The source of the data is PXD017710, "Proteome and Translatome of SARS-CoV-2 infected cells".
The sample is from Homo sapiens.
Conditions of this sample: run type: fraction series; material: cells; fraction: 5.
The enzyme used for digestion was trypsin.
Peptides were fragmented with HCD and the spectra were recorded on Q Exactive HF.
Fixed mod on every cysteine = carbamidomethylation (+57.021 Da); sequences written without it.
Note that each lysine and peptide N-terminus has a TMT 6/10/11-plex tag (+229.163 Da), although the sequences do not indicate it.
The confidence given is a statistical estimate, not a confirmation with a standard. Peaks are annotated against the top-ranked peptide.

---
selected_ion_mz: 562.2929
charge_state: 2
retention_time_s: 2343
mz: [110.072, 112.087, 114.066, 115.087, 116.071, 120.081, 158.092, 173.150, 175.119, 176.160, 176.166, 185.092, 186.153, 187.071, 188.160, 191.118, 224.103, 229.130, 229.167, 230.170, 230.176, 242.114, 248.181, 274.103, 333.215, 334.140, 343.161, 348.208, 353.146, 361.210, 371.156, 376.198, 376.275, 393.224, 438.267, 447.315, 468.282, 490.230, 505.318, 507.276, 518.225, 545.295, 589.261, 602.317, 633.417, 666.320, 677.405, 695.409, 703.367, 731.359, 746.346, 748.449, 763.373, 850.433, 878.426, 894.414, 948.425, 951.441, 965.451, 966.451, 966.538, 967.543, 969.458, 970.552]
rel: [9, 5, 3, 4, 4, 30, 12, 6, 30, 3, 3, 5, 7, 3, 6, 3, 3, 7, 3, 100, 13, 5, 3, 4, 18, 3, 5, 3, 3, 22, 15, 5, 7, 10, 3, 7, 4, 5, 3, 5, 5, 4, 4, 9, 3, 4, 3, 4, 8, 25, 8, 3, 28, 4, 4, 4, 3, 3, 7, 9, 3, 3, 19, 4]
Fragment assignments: 175.119 = y1; 393.224 = y3; 666.320 = y6; 763.373 = y7; 361.210 = b1; 545.295 = b3; 602.317 = b4; 731.359 = b5; 878.426 = b6; 158.092 = y1-NH3; 229.130 = y2-NH3; 376.198 = y3-NH3; 746.346 = y7-NH3; 333.215 = a1; 703.367 = a5; 850.433 = a6; 224.103 = int PSG-H2O; 242.114 = int PSG; 274.103 = int SGE; 334.140 = int GEF; 371.156 = int PSGE; 518.225 = int PSGEF; 589.261 = int PSGEFA; 112.087 = imm. R-NH3; 120.081 = imm. F; 230.170 = cleaved tag
Leading candidate: MPSGEFAR
Confidence: secure
Close rivals: none found
PTMs: only the fixed ones; Mass error: +1.6 ppm; Bonds covered: 7 of 7; Protein's organism: Homo sapiens; Neutral mass: 1122.571 Da; Order not shown by the fragments: none